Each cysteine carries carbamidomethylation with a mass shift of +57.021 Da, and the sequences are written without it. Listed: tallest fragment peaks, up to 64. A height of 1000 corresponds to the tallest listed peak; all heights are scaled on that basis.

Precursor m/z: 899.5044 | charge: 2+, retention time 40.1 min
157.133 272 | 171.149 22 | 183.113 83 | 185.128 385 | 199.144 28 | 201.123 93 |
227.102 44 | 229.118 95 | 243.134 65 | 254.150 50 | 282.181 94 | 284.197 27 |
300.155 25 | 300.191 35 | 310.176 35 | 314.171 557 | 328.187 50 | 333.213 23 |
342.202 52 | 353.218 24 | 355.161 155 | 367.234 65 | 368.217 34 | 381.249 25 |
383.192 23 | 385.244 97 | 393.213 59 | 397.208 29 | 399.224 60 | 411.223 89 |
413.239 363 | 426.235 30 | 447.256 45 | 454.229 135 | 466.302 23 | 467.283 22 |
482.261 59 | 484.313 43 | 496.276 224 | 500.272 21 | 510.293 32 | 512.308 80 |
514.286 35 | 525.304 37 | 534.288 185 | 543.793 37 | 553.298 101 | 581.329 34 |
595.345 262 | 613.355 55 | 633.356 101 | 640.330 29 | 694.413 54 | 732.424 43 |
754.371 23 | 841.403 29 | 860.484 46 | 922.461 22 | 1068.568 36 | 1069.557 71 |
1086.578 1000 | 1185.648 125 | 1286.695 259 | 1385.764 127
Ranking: {"AIEVVTVPEQVVSNSVK": 0.99}
PTMs: none
Theoretical neutral mass: 1796.9884 Da
Protein match: Fibronectin type III domain protein (RIL182_01851, C7G7M3)
Residues: 121-137
Neutral mass: 1796.994 Da
Fragment ions: a2 = 157.133 | int. VV-CO = 171.149 | int. VT-H2O = 183.113 | b2 = 185.128 | int. VV = 199.144 | int. VT = 201.123 | int. PE = 227.102 | int. EV = 229.118 | int. IE = 243.134 | int. VVT-H2O = 282.181 | int. VVT = 300.191 | int. EVV-H2O = 310.176 | b3 = 314.171 | int. EVV = 328.187 | y3 = 333.213 | int. IEV = 342.202 | int. PEQ = 355.161 | a4 = 385.244 | b4 = 413.239 | y4 = 447.256 | int. VPEQ = 454.229 | a5 = 484.313 | b5 = 512.308 | y5 = 534.288 | y10++ = 543.793 | int. PEQVV = 553.298 | b6-H2O = 595.345 | b6 = 613.355 | y6 = 633.356 | int. PEQVVS = 640.330 | b7-H2O = 694.413 | y7 = 732.424 | y8 = 860.484 | y10-H2O = 1068.568 | y10-NH3 = 1069.557 | y10 = 1086.578 | y11 = 1185.648 | y12 = 1286.695 | y13 = 1385.764

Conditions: The biological source of the sample is Roseburia intestinalis L1-82. Experimental condition: strain: L1-82; genome: PRJNA30005; medium: YCFA with 0.5% acetylated galactoglucomannan; time: mid-exponential phase. The peptides result from digestion with trypsin. Spectra were recorded on Q Exactive using HCD fragmentation.